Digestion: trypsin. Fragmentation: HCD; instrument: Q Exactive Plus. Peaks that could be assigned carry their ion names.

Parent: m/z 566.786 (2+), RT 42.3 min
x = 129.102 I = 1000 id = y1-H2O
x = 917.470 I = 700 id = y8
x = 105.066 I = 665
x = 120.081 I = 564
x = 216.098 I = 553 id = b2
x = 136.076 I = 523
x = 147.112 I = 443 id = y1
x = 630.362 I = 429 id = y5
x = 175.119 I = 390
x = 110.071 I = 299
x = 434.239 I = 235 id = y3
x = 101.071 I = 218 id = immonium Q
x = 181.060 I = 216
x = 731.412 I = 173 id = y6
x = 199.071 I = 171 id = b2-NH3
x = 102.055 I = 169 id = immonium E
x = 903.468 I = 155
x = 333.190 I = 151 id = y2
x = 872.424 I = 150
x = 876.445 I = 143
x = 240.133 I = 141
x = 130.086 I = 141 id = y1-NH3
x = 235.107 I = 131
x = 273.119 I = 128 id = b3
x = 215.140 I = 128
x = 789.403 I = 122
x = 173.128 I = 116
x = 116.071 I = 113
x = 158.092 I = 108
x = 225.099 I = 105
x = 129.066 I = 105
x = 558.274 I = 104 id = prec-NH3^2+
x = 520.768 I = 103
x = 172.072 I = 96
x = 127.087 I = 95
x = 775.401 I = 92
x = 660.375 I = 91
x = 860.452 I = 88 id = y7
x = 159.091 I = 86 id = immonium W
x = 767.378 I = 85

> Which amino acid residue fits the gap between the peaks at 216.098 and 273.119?
Observed difference: 57.021. Matching residue: glycine (G). Residue mass: 57.021.

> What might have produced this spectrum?
SQGETPVTWK 99%

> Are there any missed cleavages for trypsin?
It has none.

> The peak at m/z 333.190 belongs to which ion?
That's y2 at m/z 333.190, in other words the last 2 residues (WK), charge 1+.

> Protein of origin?
glycerate dehydrogenase (AXG93_3384s1960, A0A176WGK2), residues 270 to 279.